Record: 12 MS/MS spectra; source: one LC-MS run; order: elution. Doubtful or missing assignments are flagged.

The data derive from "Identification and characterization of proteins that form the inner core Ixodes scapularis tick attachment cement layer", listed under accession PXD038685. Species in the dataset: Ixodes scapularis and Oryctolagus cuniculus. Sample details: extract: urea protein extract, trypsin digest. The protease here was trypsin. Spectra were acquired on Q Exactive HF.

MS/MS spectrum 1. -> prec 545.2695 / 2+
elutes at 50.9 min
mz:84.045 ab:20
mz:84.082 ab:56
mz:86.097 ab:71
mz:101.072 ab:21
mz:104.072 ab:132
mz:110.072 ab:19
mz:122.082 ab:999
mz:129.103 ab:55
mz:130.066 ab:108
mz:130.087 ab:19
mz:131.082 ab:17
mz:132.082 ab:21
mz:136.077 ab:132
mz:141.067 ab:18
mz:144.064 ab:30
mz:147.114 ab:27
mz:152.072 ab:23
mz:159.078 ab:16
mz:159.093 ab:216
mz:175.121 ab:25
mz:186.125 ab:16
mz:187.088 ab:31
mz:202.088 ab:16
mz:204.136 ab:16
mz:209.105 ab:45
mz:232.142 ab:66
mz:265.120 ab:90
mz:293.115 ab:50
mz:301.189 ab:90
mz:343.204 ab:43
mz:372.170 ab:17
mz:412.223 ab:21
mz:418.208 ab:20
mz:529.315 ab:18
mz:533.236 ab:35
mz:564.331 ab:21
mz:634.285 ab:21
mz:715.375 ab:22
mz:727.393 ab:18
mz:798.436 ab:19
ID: unassigned

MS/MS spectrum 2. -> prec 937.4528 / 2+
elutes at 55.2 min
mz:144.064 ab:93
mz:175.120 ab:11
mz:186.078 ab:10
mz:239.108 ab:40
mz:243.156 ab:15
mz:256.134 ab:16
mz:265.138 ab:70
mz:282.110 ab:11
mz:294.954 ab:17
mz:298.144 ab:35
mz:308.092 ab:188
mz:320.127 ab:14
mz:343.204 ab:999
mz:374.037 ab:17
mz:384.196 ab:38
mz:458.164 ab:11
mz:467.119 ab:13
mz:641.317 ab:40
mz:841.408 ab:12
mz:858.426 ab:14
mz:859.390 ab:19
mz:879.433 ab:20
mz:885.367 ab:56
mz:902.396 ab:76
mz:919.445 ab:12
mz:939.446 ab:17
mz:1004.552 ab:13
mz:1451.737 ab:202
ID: none found

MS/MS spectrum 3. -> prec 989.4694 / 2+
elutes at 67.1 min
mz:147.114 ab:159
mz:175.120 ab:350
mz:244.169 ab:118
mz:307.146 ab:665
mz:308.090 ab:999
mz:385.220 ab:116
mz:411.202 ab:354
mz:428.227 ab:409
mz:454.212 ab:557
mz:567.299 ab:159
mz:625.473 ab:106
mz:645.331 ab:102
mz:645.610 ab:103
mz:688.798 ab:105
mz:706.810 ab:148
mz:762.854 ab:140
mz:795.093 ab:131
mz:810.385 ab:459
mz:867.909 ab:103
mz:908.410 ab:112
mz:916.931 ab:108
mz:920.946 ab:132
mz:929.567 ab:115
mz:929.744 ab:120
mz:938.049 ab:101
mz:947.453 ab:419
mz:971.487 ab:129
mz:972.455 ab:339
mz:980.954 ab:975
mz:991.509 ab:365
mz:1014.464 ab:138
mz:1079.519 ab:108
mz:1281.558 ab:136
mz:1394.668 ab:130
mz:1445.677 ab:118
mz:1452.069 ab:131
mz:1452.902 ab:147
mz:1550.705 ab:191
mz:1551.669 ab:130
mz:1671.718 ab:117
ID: no confident match

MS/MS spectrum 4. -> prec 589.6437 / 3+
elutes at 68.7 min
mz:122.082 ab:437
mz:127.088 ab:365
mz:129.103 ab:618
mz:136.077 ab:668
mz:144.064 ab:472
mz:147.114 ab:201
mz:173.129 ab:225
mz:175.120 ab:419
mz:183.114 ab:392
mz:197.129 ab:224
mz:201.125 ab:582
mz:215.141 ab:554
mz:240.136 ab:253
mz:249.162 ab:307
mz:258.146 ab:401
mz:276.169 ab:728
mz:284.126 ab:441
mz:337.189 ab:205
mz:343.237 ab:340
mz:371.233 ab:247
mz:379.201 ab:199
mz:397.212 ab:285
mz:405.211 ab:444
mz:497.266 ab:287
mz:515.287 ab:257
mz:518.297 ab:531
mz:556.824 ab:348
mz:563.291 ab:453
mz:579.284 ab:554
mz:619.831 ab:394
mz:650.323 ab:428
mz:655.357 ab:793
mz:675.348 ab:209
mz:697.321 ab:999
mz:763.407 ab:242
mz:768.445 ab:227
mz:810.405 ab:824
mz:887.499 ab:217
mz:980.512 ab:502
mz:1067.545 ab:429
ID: unassigned

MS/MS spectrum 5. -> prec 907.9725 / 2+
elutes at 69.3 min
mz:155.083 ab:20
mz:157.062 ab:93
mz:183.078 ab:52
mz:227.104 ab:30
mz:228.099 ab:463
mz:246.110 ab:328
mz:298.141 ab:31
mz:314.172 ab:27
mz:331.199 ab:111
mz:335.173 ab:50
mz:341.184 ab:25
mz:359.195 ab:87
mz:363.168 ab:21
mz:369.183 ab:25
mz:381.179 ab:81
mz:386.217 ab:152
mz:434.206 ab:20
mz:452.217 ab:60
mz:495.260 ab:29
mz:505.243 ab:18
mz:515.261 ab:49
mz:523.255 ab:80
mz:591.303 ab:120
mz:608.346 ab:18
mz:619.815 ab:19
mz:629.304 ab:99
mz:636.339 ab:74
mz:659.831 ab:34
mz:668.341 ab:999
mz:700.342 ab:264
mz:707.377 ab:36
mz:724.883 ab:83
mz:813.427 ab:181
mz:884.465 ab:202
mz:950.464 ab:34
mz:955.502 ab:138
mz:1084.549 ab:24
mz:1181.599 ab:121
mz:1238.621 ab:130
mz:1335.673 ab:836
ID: unassigned

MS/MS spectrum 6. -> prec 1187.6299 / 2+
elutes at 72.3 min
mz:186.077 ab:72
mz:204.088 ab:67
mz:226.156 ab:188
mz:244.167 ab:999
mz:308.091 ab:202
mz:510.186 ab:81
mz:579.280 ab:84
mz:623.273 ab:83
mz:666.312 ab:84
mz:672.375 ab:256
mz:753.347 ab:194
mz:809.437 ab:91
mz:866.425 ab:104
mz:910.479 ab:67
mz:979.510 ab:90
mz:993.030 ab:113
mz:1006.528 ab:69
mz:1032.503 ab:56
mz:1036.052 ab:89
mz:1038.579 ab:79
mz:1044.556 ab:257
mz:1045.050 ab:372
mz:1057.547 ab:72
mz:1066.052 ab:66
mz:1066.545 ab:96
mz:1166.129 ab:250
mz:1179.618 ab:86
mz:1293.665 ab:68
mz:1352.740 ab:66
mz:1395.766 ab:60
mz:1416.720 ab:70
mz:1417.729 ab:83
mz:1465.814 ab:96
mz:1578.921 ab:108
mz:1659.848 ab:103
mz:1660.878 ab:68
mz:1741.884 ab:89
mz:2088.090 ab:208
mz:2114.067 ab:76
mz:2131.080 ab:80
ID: unknown

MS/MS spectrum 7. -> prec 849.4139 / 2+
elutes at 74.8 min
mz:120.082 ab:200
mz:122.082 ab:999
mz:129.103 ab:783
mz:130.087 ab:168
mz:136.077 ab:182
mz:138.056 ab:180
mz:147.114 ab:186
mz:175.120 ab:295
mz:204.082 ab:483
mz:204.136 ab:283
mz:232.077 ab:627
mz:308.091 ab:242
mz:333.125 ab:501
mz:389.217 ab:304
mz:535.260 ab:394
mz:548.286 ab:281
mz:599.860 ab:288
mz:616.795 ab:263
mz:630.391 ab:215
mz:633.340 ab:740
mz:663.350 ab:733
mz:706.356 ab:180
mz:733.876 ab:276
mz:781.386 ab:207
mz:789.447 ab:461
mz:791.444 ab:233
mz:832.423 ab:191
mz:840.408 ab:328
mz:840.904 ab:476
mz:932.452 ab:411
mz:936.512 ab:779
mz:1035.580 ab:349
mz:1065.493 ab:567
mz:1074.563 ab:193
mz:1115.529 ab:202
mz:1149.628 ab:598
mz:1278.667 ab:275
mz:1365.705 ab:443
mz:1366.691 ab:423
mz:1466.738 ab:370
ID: not identified

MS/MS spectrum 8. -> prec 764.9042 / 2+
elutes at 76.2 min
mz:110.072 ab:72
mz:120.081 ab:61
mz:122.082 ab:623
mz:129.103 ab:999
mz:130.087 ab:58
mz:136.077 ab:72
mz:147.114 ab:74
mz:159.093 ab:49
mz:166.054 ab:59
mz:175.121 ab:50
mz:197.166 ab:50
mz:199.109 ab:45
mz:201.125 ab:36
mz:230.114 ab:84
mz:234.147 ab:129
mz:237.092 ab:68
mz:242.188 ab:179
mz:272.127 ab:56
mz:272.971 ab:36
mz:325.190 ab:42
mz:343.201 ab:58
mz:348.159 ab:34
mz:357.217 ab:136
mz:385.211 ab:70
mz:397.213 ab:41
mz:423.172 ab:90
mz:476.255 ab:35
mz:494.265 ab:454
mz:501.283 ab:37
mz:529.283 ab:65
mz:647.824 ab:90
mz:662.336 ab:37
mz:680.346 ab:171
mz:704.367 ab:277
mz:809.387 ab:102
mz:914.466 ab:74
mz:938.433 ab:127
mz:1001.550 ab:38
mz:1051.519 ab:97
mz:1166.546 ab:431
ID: not identified

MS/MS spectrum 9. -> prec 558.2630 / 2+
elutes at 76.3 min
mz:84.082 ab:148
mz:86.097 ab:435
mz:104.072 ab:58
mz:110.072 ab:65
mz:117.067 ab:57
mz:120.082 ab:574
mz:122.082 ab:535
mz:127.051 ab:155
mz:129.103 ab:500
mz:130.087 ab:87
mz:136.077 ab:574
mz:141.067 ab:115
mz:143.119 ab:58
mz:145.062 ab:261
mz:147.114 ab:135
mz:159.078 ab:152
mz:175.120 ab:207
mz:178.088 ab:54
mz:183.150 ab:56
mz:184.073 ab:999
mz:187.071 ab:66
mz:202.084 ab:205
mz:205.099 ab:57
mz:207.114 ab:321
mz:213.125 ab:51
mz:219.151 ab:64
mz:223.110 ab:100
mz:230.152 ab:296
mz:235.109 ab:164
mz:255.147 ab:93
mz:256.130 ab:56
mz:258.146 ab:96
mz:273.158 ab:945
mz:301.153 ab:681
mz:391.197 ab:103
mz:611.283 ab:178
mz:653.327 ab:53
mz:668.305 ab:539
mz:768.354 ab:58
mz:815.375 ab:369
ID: unassigned

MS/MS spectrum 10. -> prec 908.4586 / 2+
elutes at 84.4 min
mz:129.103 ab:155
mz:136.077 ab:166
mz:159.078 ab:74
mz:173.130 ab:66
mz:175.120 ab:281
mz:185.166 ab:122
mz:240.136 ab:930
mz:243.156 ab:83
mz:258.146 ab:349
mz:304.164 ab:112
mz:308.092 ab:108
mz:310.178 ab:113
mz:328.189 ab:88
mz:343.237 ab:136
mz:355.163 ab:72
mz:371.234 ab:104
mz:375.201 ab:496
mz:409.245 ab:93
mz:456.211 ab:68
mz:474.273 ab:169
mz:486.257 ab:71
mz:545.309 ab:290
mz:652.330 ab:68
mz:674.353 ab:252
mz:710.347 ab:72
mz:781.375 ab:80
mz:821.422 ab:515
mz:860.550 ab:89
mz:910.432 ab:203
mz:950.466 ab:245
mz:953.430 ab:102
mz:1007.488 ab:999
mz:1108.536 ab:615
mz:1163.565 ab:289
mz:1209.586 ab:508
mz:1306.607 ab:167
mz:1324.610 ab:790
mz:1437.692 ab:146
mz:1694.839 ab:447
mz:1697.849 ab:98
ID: no reliable match

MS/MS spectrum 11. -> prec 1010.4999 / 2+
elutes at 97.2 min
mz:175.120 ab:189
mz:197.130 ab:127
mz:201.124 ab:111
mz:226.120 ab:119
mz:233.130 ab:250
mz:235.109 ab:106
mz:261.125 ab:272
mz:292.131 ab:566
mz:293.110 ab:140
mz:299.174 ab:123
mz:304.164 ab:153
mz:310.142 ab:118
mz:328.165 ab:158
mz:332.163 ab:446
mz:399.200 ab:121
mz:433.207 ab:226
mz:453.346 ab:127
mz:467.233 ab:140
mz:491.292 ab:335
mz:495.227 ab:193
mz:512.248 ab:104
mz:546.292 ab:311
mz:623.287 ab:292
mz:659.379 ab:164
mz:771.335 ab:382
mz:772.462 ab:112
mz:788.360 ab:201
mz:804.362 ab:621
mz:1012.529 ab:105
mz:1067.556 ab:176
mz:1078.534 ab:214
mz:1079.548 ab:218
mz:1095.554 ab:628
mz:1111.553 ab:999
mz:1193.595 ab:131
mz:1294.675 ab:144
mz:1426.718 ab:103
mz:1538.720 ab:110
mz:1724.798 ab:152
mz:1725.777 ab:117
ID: none found

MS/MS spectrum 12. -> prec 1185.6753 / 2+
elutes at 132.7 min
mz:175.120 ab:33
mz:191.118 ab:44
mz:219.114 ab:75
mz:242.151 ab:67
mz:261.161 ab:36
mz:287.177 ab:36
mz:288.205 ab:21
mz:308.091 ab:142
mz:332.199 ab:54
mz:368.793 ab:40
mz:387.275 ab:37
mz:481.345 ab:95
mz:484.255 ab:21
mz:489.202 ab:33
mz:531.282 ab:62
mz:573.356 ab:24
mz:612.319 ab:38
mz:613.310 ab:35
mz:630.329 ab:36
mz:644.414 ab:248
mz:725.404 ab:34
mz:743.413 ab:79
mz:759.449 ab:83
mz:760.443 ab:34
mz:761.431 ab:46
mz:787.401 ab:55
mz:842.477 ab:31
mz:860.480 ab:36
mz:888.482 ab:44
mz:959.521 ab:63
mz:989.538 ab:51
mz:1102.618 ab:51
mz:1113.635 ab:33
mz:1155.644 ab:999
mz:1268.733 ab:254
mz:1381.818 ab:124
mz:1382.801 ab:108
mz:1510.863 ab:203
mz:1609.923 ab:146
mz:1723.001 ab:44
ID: unknown